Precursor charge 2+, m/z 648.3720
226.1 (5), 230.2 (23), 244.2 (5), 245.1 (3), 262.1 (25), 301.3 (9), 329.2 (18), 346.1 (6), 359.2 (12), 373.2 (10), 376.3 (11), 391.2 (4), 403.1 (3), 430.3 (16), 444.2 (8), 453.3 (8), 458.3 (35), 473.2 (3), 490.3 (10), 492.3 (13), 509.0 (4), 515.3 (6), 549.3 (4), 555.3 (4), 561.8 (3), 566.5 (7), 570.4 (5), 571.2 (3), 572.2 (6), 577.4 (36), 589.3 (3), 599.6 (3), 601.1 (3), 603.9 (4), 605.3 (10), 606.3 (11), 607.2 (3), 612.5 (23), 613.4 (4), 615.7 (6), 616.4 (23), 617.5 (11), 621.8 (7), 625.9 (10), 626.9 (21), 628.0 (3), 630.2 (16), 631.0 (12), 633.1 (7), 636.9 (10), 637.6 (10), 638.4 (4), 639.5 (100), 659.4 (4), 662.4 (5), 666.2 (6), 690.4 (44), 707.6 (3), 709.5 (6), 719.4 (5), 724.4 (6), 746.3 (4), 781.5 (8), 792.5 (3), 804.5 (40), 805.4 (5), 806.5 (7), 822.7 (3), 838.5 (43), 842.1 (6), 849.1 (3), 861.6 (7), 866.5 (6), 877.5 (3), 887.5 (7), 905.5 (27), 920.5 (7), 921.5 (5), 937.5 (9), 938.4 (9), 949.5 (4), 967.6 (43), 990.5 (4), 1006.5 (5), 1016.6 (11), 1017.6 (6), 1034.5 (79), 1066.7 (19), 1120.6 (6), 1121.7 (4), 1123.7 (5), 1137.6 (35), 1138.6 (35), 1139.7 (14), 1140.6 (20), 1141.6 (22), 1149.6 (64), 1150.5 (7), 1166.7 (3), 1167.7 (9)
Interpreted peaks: 376.3 is y(1) +K(+229.16), 490.3 is y(2) +N, 637.6 is y(3) +F, 724.4 is y(4) +S, 781.5 is y(5) +G, 838.5 is y(6) +G, 967.6 is y(7) +E, 329.2 is b(1) +(+229.16)-V, 458.3 is b(2) +E, 515.3 is b(3) +G, 572.2 is b(4) +G, 659.4 is b(5) +S, 806.5 is b(6) +F, 920.5 is b(7) +N, 359.2 is y(1)-17, 949.5 is y(7)-18, 301.3 is a(1), 430.3 is a(2), 639.5 is precursor-18(2+)
Match: (+229.16)-VEGGSFNK(+229.16)
How sure: firm, 99%
Other possibilities: none found
Modified residues: a TMT 6/10/11-plex tag on the N-terminus and a TMT 6/10/11-plex tag on K8 | Precursor error: +0.6 ppm | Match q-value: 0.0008 | From protein: Isoform Alpha-2 of Protein phosphatase 1A (PPM1A, P35813-2) | Location: 316-323 | Organism: Homo sapiens | Precursor neutral mass: 1294.729 Da | Order not fixed by the main ion series: none

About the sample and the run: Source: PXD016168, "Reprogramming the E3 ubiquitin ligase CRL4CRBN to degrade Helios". Organism(s): Homo sapiens. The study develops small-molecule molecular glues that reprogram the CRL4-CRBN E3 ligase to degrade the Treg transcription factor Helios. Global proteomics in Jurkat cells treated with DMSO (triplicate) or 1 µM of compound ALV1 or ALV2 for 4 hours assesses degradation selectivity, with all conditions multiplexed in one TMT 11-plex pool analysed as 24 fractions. The sample: run type: fraction series; strain: Jurkat; material: cells; health: T-cell acute lymphoblastic leukemia cell line; time: 4 hours; tmt channels: vehicle (DMSO) x3, ALV1 1 µM, ALV2 1 µM; fraction: 10. Proteolysis: trypsin. Measured on Orbitrap Fusion Lumos (CID). Fragments were measured at unit resolution, so match them within 0.5 m/z.